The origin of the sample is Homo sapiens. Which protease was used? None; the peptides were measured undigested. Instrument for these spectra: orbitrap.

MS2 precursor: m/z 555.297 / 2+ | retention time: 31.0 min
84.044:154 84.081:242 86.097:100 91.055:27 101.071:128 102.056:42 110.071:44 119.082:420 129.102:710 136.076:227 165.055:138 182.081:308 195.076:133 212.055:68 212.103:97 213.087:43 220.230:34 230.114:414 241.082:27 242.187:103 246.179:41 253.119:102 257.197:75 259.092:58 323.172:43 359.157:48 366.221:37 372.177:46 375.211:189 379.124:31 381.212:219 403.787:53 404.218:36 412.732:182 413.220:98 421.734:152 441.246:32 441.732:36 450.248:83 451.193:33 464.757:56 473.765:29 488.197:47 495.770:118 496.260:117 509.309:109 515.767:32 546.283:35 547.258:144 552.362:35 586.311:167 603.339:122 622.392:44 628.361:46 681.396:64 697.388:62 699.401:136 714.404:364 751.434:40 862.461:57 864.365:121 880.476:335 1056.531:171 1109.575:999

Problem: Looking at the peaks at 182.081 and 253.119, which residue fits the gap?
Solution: Subtraction gives 71.038, which matches the residue mass of alanine (A) (71.037).

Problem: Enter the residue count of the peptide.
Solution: Number of residues: 9.

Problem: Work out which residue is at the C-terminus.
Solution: Tyrosine, symbol Y.

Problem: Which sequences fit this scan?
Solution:
1. TQEELKKAY: high, 99%

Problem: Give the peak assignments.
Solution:
182.081 y1
253.119 y2
381.212 y3
509.309 y4
622.392 y5
751.434 y6
880.476 y7
230.114 b2
359.157 b3
488.197 b4
464.757 b8++
862.461 y7-H2O
495.770 y8-H2O++
496.260 y8-NH3++
212.103 b2-H2O
213.087 b2-NH3
546.283 parent-H2O++
372.177 internal-EEL
84.044 immonium E-H2O
84.081 immonium K-NH3
86.097 immonium L/I
101.071 immonium Q
102.056 immonium E
136.076 immonium Y

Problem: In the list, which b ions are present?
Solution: b2, b3, b4 and b8.

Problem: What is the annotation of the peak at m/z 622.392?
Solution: At m/z 622.392 the ion is y5, which denotes the last 5 residues (LKKAY), charge 1+.